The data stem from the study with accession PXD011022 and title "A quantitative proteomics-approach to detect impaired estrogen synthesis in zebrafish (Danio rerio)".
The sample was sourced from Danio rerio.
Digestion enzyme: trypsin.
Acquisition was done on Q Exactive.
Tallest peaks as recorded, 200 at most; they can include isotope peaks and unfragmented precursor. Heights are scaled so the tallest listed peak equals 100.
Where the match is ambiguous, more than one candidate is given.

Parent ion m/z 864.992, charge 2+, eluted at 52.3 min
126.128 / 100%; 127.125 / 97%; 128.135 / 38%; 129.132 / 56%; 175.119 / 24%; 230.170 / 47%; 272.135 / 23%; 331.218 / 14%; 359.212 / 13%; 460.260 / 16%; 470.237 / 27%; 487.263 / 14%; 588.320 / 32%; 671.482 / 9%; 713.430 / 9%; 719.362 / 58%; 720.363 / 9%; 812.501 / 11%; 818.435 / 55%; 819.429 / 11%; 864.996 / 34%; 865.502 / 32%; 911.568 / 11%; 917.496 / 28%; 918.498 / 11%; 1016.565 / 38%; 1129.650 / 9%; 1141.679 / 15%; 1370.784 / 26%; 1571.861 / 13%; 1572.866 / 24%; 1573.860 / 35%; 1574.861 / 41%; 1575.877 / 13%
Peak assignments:
reporter	126.13
reporter	127.13
reporter	128.14
reporter	129.13
y(1)	175.12
cleaved tag	230.17
y(2)-NH3	272.14
a(1)	331.22
b(1)	359.21
b(2)	460.26
y(4)-NH3	470.24
y(4)	487.26
b(3)	588.32
y(6)	713.43
b(4)	719.36
b(4) M+1	720.36
y(7)	812.50
b(5)	818.44
parent(2+)	865.00
parent(2+) M+1	865.50
y(8)	911.57
b(6)	917.50
b(6) M+1	918.50
b(7)	1016.57
b(8)	1129.65
y(10)	1141.68
y(12)	1370.78
Rank 1: (tmt)-ETQMVVVILPTNR [99%]
Modifications: a TMT 6/10/11-plex tag on the N-terminus; Elemental formula: C73[13C]4H134N19[15N]O22S; Bonds covered: 10 of 12; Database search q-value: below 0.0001; Organism: Danio rerio; Precursor neutral mass: 1727.969 Da; Residues whose order the peaks leave open: P10-N12